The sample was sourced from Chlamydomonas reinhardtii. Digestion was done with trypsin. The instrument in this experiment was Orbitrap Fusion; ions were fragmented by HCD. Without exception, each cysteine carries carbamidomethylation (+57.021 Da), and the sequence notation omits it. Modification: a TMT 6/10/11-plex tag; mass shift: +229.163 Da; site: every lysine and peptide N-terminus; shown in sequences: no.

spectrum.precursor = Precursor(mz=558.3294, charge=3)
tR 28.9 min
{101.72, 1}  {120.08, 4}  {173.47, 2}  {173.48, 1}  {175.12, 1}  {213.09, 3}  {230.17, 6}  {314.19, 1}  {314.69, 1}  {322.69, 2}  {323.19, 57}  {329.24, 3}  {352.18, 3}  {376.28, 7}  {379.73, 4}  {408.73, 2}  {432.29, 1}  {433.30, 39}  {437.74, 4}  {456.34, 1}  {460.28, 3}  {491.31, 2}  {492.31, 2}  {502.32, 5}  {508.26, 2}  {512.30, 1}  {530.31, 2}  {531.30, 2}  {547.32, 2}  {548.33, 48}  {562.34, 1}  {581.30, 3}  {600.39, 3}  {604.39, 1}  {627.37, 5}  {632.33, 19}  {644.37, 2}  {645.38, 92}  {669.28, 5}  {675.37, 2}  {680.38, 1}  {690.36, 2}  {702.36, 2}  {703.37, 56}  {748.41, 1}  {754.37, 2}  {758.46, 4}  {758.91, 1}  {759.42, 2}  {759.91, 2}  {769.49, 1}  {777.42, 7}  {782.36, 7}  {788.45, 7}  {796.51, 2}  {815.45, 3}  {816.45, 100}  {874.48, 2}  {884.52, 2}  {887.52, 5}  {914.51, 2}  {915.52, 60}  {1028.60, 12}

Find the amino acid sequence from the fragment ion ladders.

Neutral mass 1671.966 Da (precursor m/z 558.3294, 3+).

Starting from water plus a proton (19.018), the y series reads from the C-terminus:
y1 376.28: +357.26 = K(+229.16)
y2 433.30: +57.02 = G
y3 548.33: +115.03 = perhaps D
y4 645.38: +97.05 = P
y5 758.46: +113.08 = L/I
Difference between MH+ and the last y ion: 914.51 = an unassigned stretch

b series from the N-terminal end, starting value H+ (1.007):
b1 329.24: +328.23 = V with the terminal +229.16
b2 460.28: +131.04 = M
b4 632.33: +172.05 = perhaps D + G (order unknown)
b5 703.37: +71.04 = A
b6 816.45: +113.08 = L/I
b7 915.52: +99.07 = V
b8 1028.60: +113.08 = L/I

The steps fix VM{172.05}ALVLP{115.03}GK, where a mass stands for residues that they leave open. L is written for L/I.

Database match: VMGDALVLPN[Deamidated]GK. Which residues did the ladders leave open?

172.05 = GD (calculated 172.048)
115.03 = N[Deamidated] (calculated 115.027)
Whole peptide: calculated 1671.964 Da, measured 1671.966.

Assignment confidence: 99%
Fragment assignments: 213.09 -> int. PN[Deamidated], 230.17 -> whole tag, 323.19 -> y_4++, 329.24 -> b_1+, 376.28 -> y_1+, 379.73 -> y_5++, 433.30 -> y_2+, 460.28 -> b_2+, 531.30 -> y_3-NH3+, 548.33 -> y_3+, 627.37 -> y_4-H2O+, 632.33 -> b_4+, 645.38 -> y_4+, 675.37 -> a_5+, 703.37 -> b_5+, 758.46 -> y_5+, 788.45 -> a_6+, 816.45 -> b_6+, 887.52 -> a_7+, 915.52 -> b_7+, 1028.60 -> b_8+